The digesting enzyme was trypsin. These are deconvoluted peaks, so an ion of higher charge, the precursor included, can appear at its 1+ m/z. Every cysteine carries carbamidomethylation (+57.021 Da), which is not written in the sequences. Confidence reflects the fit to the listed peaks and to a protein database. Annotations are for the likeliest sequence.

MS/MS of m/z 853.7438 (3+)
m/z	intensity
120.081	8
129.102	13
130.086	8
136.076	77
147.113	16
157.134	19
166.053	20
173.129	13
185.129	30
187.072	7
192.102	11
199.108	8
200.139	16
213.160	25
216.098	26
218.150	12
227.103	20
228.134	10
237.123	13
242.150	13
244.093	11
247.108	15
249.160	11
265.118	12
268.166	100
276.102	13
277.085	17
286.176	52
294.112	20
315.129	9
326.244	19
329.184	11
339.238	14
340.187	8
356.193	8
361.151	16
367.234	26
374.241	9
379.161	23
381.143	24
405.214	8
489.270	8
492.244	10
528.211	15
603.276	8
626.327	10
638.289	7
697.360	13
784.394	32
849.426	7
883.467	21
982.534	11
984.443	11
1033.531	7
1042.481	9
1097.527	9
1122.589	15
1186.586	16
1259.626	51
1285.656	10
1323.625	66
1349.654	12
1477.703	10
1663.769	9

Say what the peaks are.
268.166 is int(VVS-H2O) | 136.076 is immonium Y | 286.176 is int(VVS) | 784.394 is y7+ | 379.161 is b3+ | 883.467 is y8+ | 147.113 is y1+ | 361.151 is b3-H2O+ | 1186.586 is y11+ | 1122.589 is y11-CH4SO+ | 247.108 is b2-H2O+ | 697.360 is y6+ | 129.102 is y1-H2O+ | 237.123 is a2+ | 1349.654 is y12+ | 265.118 is b2+ | 329.184 is int(TNL) | 244.093 is int(GEG) | 982.534 is y9+ | 626.327 is y5+ | 1285.656 is y12-CH4SO+ | 1477.703 is y14+ | 492.244 is b4+ | 1663.769 is y16+ | 374.241 is y3+ | 315.129 is int(GEGA) | 489.270 is y4+ | 130.086 is y1-NH3+ | 405.214 is int(LQY) | 603.276 is b5-NH3+ | 356.193 is int(NLQ)

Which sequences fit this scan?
{"YTNLQYIGEGAYGM[Oxidation]VVSAHDNIK": 0.99}

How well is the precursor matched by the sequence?
A theoretical m/z of 853.7443 puts the error at -0.6 ppm.